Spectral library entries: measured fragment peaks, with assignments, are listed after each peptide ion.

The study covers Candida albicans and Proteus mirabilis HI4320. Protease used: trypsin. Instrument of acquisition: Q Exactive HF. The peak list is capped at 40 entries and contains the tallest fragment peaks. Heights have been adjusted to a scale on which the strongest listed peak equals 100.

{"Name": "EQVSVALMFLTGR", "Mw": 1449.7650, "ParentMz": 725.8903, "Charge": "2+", "peaks": [[120.081,27,"Imm-F"],[129.065,62],[136.076,18],[147.076,20],[159.112,18,"internal VS-28"],[175.118,34,"y1"],[187.107,11,"internal VS"],[201.122,18],[212.102,29],[218.702,21],[240.097,100,"b2-18"],[240.337,13],[241.081,15,"b2-17"],[251.102,13],[258.108,52,"b2"],[258.143,14,"internal SVA"],[284.988,11],[311.169,20],[316.166,20,"internal ALM"],[324.120,22],[333.188,16,"y3"],[339.167,16,"b3-18"],[408.187,35],[587.324,13],[593.340,24,"y5"],[604.367,16],[800.732,12],[832.474,14],[837.465,38,"y7"],[908.500,66,"y8"],[960.558,13],[1007.569,26,"y9"],[1094.601,66,"y10"],[1193.670,32,"y11"],[1194.652,13]]}
Reliability: very strong

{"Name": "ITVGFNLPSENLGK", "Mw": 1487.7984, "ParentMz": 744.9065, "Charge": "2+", "peaks": [[120.081,79,"Imm-F"],[129.102,24,"y1-18"],[142.123,32],[173.128,59,"internal TV-28"],[177.102,24,"internal GF-28"],[183.113,15,"internal TV-18"],[187.144,70,"a2"],[197.128,100,"b2-18"],[200.139,19,"internal NL-28"],[201.123,24,"internal TV"],[204.134,40,"y2"],[205.097,22,"internal GF"],[215.139,64,"b2"],[228.134,23,"internal NL"],[258.145,30,"internal TVG"],[262.119,33,"internal FN"],[296.123,15,"internal PSE-18"],[296.197,26,"b3-18"],[314.134,20,"internal PSE"],[317.218,24,"y3"],[319.140,52,"internal GFN"],[373.183,15],[387.201,15],[414.237,13,"y4-17"],[428.178,62,"internal PSEN"],[431.261,54,"y4"],[432.217,16],[486.271,19],[513.266,41],[524.235,14],[541.262,56,"internal PSENL"],[542.274,13],[560.305,19,"y5"],[581.258,13],[647.336,25,"y6"],[726.378,20,"y7-18"],[727.360,32,"y7-17"],[857.473,36,"y8"],[971.514,27,"y9"],[1175.602,26,"y11"]]}
Reliability: very strong

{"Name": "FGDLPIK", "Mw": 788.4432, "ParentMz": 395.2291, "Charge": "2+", "peaks": [[120.081,100,"Imm-F"],[129.103,5,"y1-18"],[130.086,7,"y1-17"],[139.158,3],[147.113,13,"y1"],[177.102,5,"a2"],[183.149,16,"internal LP-28"],[205.097,3,"b2"],[211.145,10,"internal LP"],[216.421,3],[216.440,5],[260.198,5,"y2"],[280.141,7],[320.125,4,"b3"],[357.250,22,"y3"],[372.257,3],[383.190,5],[415.452,2],[470.335,8,"y4"],[642.389,5,"y6"],[710.849,3],[715.419,3]]}
Reliability: very strong

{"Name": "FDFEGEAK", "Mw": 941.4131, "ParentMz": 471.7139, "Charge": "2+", "peaks": [[120.081,100,"Imm-F"],[127.087,3],[129.102,18,"y1-18"],[130.065,4],[130.087,9,"y1-17"],[136.076,12],[141.102,3],[147.113,11,"y1"],[155.081,3],[155.118,3],[158.093,5],[159.076,3,"internal EG-28"],[159.091,4],[170.060,6],[175.119,13],[183.113,5],[185.165,4],[187.071,3,"internal EG"],[199.180,4],[200.140,9,"y2-18"],[201.122,5,"y2-17"],[216.932,3],[217.096,9],[218.150,15,"y2"],[226.117,3],[235.107,11,"a2"],[249.123,4,"internal FE-28"],[255.145,6],[263.103,8,"b2"],[272.173,5],[277.118,3,"internal FE"],[302.827,4],[329.179,3,"y3-18"],[334.138,3,"internal FEG"],[401.214,6],[404.213,8,"y4"],[533.257,4,"y5"],[601.350,4],[680.327,5,"y6"],[714.333,4]]}
Reliability: very strong

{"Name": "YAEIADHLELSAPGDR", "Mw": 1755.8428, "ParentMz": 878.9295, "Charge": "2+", "peaks": [[136.076,52,"Imm-Y"],[175.119,54,"y1"],[197.128,10],[201.087,14,"internal AE"],[207.113,60,"a2"],[215.139,12,"internal EI-28"],[223.155,9,"internal HL-28"],[235.108,100,"b2"],[243.134,8,"internal EI"],[251.151,13,"internal HL"],[253.093,13,"internal DH"],[314.171,9,"internal AEI"],[324.129,13,"internal ADH"],[336.156,8,"a3"],[364.150,80,"b3"],[366.176,7,"internal DHL"],[384.188,10],[409.219,8],[427.194,31,"y4-17"],[437.215,11,"internal IADH"],[444.219,59,"y4"],[449.238,11,"a4"],[477.234,9,"b4"],[515.257,24,"y5"],[548.265,9],[566.260,13],[602.289,40,"y6"],[679.340,11],[715.372,44,"y7"],[772.360,13,"a7"],[800.359,21,"b7"],[826.403,9,"y8-18"],[844.416,74,"y8"],[913.456,10],[957.501,60,"y9"],[1042.494,13],[1094.559,54,"y10"],[1209.586,29,"y11"],[1280.627,34,"y12"],[1393.690,8]]}
Reliability: very strong